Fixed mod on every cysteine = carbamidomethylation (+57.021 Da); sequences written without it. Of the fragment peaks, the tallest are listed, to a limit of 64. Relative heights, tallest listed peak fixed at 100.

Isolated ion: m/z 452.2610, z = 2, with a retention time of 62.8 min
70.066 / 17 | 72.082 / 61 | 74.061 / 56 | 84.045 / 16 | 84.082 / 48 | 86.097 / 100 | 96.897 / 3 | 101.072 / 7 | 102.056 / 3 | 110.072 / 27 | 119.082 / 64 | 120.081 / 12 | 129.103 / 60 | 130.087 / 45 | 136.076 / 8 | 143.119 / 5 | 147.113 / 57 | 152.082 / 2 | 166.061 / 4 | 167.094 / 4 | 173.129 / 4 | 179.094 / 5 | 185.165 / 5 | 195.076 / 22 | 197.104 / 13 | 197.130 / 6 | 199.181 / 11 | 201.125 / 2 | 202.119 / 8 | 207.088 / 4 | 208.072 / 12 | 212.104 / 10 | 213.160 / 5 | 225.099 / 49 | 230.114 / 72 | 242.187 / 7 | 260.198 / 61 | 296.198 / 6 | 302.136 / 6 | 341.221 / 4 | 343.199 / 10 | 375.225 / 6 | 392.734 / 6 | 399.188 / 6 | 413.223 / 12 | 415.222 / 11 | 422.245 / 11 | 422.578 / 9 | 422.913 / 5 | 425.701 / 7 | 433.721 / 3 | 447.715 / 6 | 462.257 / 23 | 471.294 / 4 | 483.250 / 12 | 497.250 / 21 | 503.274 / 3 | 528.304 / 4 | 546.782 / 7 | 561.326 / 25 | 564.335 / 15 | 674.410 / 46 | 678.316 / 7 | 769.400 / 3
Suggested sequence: TQLVSN[Deamidated]LK (0.99)
Modified residues: deamidation on N6; Monoisotopic mass: 902.5073 Da; Mass error: +0.2 ppm; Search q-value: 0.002; Taxon: Mus musculus; Neutral mass: 902.507 Da
Assignments: immonium L/I at 86.10; b2 at 230.11; immonium V at 72.08; y2 at 260.20; y1-H2O at 129.10; y1 at 147.11; a1 at 74.06; immonium K-NH3 at 84.08; y6 at 674.41; y1-NH3 at 130.09; y5 at 561.33; y4 at 462.26; immonium Q-NH3 at 84.05; int LVSN[Deamidated] at 415.22; b3 at 343.20; b2-H2O at 212.10; a2 at 202.12; y2-H2O at 242.19; immonium Q at 101.07; y7-H2O²⁺ at 392.73; y3 at 375.23; int VSN[Deamidated] at 302.14; int LV at 213.16; int LV-CO at 185.17; int QLV at 341.22

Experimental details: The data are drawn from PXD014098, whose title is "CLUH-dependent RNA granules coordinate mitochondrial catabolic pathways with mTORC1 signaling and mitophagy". Species of origin: Mus musculus. Conditions of this sample: material: primary hepatocytes; genotype: liver-specific Cluh knockout. Protease used: trypsin. Acquired on Q Exactive with HCD.